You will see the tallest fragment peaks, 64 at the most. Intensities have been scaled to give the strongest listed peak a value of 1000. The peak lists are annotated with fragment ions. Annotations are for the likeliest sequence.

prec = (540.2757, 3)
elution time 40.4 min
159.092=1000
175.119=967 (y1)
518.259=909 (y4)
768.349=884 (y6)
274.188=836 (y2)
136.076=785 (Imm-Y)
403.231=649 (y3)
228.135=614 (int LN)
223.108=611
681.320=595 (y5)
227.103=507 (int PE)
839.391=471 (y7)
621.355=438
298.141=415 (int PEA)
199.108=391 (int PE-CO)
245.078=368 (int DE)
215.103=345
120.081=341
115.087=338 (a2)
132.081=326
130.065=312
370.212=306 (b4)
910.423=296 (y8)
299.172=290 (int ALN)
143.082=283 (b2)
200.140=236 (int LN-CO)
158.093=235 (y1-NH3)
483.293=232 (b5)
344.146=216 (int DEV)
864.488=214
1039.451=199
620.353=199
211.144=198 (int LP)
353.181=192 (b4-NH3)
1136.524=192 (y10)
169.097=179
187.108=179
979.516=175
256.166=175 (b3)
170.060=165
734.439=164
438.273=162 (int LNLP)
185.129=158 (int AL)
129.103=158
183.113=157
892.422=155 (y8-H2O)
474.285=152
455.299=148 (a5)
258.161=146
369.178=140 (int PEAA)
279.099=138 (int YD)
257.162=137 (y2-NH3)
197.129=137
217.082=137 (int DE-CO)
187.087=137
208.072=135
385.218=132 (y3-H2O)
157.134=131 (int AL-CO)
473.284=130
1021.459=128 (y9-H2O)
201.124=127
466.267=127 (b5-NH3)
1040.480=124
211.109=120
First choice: AALNLPEAASYDEVR [near certain, 99%]
Mods: none
Mass error: +3.3 ppm
Matched intensity: 68%
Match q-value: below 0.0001
Protein: DNA-directed RNA polymerase I subunit RPA1 (POLR1A, O95602)
Location: 829-843
Protein's organism: Homo sapiens
Order not fixed by the main ion series: P6-E7

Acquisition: This sample is of Homo sapiens origin. Recorded for this sample: strain: Flp-In T-REx HEK293; material: cell lysate; genotype: stable expression of EGFP-CALCOCO1; treatment: bait: EGFP-CALCOCO1; extract: GFP immunoprecipitate. Digest: trypsin. Spectra were recorded on Q Exactive using HCD fragmentation.